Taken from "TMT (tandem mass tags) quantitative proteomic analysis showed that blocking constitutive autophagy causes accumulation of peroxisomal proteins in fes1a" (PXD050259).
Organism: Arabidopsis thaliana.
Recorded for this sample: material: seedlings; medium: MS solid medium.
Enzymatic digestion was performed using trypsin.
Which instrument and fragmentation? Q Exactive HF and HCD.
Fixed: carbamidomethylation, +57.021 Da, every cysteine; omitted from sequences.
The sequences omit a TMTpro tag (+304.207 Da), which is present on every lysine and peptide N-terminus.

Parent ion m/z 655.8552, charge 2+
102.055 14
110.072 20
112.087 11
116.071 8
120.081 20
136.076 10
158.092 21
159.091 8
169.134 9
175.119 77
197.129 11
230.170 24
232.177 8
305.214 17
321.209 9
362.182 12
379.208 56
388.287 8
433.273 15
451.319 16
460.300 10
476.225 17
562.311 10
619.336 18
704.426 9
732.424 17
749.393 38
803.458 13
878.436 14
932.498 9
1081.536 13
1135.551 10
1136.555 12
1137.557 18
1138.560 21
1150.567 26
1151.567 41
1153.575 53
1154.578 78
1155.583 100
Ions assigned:
175.119	y1
379.208	y3
749.393	y7
878.436	y8
433.273	b1
562.311	b2
619.336	b3
732.424	b4
803.458	b5
932.498	b6
158.092	y1-NH3
362.182	y3-NH3
704.426	a4
102.055	E immonium
112.087	R-NH3 immonium
120.081	F immonium
305.214	cleaved tag
Shortlist:
1. QEGLAEGFR (prob. 0.99)
Mods: only the fixed ones | Elemental formula: C51[13C]7H92N14[15N]2O18 | Theoretical neutral mass: 1309.6951 Da | Backbone bonds with an ion: 7 of 8 | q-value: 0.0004 | Residues whose order the peaks leave open: G7-F8